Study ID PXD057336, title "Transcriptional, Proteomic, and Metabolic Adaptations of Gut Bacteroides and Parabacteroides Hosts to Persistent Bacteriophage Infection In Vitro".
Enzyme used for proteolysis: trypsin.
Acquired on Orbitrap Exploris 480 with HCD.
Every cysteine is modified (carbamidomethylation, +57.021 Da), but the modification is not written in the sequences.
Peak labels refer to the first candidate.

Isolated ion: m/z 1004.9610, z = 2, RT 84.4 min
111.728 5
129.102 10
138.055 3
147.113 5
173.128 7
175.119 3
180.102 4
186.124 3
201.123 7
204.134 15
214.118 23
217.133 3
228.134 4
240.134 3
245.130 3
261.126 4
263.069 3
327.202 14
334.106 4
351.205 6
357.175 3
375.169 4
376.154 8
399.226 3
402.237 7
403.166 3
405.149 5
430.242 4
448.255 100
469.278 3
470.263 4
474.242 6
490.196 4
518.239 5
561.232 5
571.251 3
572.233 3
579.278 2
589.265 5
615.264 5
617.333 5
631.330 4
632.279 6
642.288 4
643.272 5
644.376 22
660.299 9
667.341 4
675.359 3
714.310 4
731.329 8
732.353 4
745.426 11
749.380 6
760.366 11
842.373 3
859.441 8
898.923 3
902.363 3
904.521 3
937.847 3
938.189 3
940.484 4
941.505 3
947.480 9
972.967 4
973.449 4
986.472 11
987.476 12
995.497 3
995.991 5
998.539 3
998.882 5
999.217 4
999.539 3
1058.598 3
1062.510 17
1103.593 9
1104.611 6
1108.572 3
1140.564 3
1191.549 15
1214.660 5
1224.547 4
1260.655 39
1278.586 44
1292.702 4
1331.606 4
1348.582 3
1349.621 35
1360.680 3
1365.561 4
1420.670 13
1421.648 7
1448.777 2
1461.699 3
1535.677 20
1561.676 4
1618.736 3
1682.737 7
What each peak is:
147.113 y1+
204.134 y2+
351.205 y3+
448.255 y4+
644.376 y6+
745.426 y7+
947.480 y9+
1062.510 y10+
1191.549 y11+
1278.586 y12+
1349.621 y13+
1420.670 y14+
1535.677 y15+
1682.737 y16+
214.118 b2+
327.202 b3+
474.242 b4+
589.265 b5+
660.299 b6+
731.329 b7+
1365.561 b13+
1561.676 b15+
129.102 y1-H2O+
430.242 y4-H2O+
1331.606 y13-H2O+
571.251 b5-H2O+
572.233 b5-NH3+
642.288 b6-H2O+
643.272 b6-NH3+
667.341 b7-CH4SO+
714.310 b7-NH3+
186.124 a2+
972.967 p-CH4SO++
217.133 internal PF-CO
228.134 internal NL
245.130 internal PF
261.126 internal LM(ox)
263.069 internal M(ox)D
334.106 internal M(ox)DA
375.169 internal NLM(ox)
376.154 internal LM(ox)D
490.196 internal NLM(ox)D
Call: VNLM(ox)DAASEDSDTPVPFGK
Match confidence: very high
Modifications: oxidation on M4; Mass error: -1.0 ppm; Share of listed intensity explained: 62%; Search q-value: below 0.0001; Precursor neutral mass: 2007.907 Da; Order not fixed by the main ion series: V1-N2, S11-D12, P14-V15